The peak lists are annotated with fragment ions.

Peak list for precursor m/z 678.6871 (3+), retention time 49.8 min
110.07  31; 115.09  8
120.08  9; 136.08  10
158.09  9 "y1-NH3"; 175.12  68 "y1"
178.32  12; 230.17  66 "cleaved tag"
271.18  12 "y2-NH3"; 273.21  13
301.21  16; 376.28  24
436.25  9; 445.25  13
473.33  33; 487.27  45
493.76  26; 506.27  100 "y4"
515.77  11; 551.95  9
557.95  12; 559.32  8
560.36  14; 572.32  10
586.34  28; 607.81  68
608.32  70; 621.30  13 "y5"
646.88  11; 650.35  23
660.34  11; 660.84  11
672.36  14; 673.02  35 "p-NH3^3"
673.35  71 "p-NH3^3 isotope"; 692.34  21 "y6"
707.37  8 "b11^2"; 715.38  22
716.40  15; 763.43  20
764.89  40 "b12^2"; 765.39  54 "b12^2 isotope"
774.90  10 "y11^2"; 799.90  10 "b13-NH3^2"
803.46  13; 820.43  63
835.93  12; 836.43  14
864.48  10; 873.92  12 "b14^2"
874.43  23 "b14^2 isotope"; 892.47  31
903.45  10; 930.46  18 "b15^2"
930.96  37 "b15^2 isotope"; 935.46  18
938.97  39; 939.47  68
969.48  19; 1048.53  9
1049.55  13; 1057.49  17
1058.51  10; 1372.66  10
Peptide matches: {"AGEVERDLDK(tmt)ADSMIR": "75%", "something else": "25%"}

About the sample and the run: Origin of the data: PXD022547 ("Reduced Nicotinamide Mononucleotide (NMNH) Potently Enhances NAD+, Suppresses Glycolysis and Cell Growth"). Sample species: Homo sapiens. Sample conditions: material: cultured cells. Proteolysis: trypsin. Instrument and fragmentation method: Orbitrap Fusion Lumos, HCD.